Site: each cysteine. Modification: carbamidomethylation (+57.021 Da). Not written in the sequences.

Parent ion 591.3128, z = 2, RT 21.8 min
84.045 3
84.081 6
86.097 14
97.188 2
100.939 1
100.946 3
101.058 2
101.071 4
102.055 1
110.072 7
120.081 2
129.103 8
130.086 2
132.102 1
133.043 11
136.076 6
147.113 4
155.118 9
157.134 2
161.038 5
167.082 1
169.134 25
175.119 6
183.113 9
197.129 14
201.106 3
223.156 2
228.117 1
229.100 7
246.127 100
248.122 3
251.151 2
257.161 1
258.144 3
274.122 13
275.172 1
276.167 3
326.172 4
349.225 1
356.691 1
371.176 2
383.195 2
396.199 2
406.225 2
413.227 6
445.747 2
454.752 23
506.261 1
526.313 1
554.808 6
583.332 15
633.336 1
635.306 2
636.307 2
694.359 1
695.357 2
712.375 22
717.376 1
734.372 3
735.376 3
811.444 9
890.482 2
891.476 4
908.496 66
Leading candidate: CLPVEGIHTR
P(correct): 99%
Molecular formula: C50H84N16O15S | Share of listed intensity explained: 77% | Bonds covered: 8 of 9 | Source protein: Apolipophorins (Q9U943) | Neutral mass: 1180.611 Da
What each peak is:
* 84.045 = immonium E-H2O
* 86.097 = immonium L/I
* 102.055 = immonium E
* 110.072 = immonium H
* 133.043 = a1
* 169.134 = internal PV-CO
* 175.119 = y1
* 197.129 = internal PV
* 223.156 = internal IH-CO
* 246.127 = a2
* 251.151 = internal IH
* 274.122 = b2
* 276.167 = y2
* 326.172 = internal PVE
* 356.691 = y6++
* 371.176 = b3
* 383.195 = internal PVEG
* 396.199 = y3-NH3
* 406.225 = y7++
* 413.227 = y3
* 445.747 = y8-H2O++
* 454.752 = y8++
* 526.313 = y4
* 583.332 = y5
* 633.336 = internal PVEGIH
* 694.359 = y6-H2O
* 712.375 = y6
* 811.444 = y7
* 890.482 = y8-H2O
* 891.476 = y8-NH3
* 908.496 = y8

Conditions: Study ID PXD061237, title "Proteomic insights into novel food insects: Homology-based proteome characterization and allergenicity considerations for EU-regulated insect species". Sample details: material: dried whole insect powder. Proteolysis was carried out with trypsin. Acquisition instrument: Q Exactive HF.